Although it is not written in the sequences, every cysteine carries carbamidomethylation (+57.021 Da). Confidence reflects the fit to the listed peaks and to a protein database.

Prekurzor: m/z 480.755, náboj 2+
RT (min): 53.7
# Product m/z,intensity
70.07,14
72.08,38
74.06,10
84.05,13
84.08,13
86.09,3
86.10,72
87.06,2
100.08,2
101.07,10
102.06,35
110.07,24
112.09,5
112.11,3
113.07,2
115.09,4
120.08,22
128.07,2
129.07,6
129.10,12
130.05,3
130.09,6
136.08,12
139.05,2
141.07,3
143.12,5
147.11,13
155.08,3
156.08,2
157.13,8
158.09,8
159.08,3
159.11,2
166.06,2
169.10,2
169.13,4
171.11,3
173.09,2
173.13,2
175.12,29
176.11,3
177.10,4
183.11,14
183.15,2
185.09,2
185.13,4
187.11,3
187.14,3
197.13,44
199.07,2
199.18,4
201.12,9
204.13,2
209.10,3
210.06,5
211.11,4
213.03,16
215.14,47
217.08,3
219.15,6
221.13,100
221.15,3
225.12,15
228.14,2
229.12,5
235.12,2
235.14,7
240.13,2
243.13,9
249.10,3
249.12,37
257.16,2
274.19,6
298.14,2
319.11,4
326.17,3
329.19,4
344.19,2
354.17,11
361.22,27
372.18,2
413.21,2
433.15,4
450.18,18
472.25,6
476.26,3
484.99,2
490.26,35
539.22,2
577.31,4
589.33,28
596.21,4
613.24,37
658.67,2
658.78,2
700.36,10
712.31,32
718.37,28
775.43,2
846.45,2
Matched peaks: 175.12 [y1+ +R], 274.19 [y2+ +V], 361.22 [y3+ +S], 490.26 [y4+ +E], 589.33 [y5+ +V], 718.37 [y6+ +E], 243.13 [b2+ +EL], 372.18 [b3+ +E], 158.09 [y1-NH3+], 257.16 [y2-NH3+], 344.19 [y3-NH3+], 472.25 [y4-H2O+], 700.36 [y6-H2O+], 225.12 [b2-H2O+], 354.17 [b3-H2O+], 102.06 [a1+], 215.14 [a2+], 72.08 [imm(V)], 84.05 [imm(E-H2O)], 86.10 [imm(L/I)], 112.09 [imm(R-NH3)]
Match: ELEVESVR
Probability correct: 99%
Modifications: none
Molecular formula: C40H69N11O16
Calculated mass: 959.4924 Da
Matched intensity: 41%
Cleavages seen: 6 of 7
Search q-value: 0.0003
From protein: Structural maintenance of chromosomes protein 1 (him-1, O01789)
Residues: 711-718
Order not shown by the fragments: E1-L2

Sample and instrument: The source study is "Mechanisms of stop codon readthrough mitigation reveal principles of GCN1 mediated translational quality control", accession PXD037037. The study's record names Caenorhabditis elegans and Homo sapiens. Proteolysis was carried out with trypsin. Spectra from Q Exactive HF, fragmentation method HCD.